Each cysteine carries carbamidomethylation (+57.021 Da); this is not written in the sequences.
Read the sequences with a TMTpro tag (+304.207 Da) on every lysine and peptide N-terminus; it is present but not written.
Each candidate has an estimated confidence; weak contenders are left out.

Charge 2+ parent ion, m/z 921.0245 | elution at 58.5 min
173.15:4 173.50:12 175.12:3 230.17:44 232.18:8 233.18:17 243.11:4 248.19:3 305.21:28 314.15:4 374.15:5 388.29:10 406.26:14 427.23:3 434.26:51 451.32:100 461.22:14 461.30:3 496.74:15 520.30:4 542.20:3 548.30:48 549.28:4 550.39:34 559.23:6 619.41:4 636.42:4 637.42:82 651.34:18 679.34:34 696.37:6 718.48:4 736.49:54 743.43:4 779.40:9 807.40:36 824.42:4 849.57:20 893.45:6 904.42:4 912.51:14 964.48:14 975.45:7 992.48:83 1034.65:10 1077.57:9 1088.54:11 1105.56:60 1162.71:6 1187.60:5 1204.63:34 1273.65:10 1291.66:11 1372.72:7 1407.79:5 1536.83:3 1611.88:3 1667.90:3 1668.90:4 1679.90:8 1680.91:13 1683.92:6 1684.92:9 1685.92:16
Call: ENMQNAIVSVK
Certainty: 0.99
PTMs: only the fixed ones
Molecular formula: C67[13C]14H139N17[15N]4O24S
Theoretical neutral mass: 1840.0374 Da
Explained intensity: 78%
Bonds covered: 9 of 10
Precursor neutral mass: 1840.034 Da
Residues the ladder does not order: N5-A6
Fragment assignments: y1 = 451.32; y2 = 550.39; y3 = 637.42; y4 = 736.49; y5 = 849.57; y7 = 1034.65; y8 = 1162.71; y10 = 1407.79; b1 = 434.26; b2 = 548.30; b3 = 679.34; b4 = 807.40; b6 = 992.48; b7 = 1105.56; b8 = 1204.63; b9 = 1291.66; y3-H2O = 619.41; y4-H2O = 718.48; b5-NH3 = 904.42; b6-NH3 = 975.45; b7-NH3 = 1088.54; b8-NH3 = 1187.60; b9-H2O = 1273.65; b10-H2O = 1372.72; a1 = 406.26; a2 = 520.30; a3 = 651.34; a4 = 779.40; a6 = 964.48; a7 = 1077.57; precursor-NH3^2+ = 912.51; int(QN) = 243.11; int(QNA) = 314.15; int(NMQ) = 374.15; int(QNAI) = 427.23; cleaved tag = 305.21

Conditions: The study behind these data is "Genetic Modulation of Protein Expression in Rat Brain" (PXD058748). Sample: Rattus norvegicus. Proteins were digested with trypsin. Instrument used: Orbitrap Fusion. Fragmentation used: HCD.